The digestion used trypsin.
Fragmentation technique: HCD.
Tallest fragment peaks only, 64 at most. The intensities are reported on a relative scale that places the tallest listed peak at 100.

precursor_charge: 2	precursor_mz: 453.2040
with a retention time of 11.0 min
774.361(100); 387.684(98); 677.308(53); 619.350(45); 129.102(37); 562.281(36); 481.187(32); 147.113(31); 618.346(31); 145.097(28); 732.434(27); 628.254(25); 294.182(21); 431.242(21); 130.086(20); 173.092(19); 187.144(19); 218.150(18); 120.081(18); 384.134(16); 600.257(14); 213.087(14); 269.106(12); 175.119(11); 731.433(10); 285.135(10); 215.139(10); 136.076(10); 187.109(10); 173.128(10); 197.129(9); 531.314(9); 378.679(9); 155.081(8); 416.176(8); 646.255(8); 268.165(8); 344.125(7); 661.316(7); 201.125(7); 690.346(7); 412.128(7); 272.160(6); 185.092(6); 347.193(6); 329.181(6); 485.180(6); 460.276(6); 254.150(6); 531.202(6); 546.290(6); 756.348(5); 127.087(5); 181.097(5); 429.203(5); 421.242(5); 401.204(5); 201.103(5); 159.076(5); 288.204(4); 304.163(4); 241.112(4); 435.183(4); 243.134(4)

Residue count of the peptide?
The peptide has 7 residues.

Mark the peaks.
147.11: y1; 294.18: y2; 431.24: y3; 562.28: y4; 677.31: y5; 774.36: y6; 387.68: y6++; 344.13: b3; 129.10: y1-H2O; 130.09: y1-NH3; 756.35: y6-H2O; 378.68: y6-H2O++; 201.10: a2; 185.09: int PD-CO; 213.09: int PD; 241.11: int MH-CO; 269.11: int MH; 285.14: int HF; 384.13: int DMH; 416.18: int MHF; 481.19: int PDMH; 531.20: int DMHF; 628.25: int PDMHF; 120.08: F immonium

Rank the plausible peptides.
MPDMHFK
Probability: 99%
Runners-up: none found
Further peaks fit a co-eluting peptide: ATISALEAK (2+), giving 173.09: b2; 218.15: y2; 347.19: y3; 460.28: y4; 531.31: y5; 618.35: y6; 731.43: y7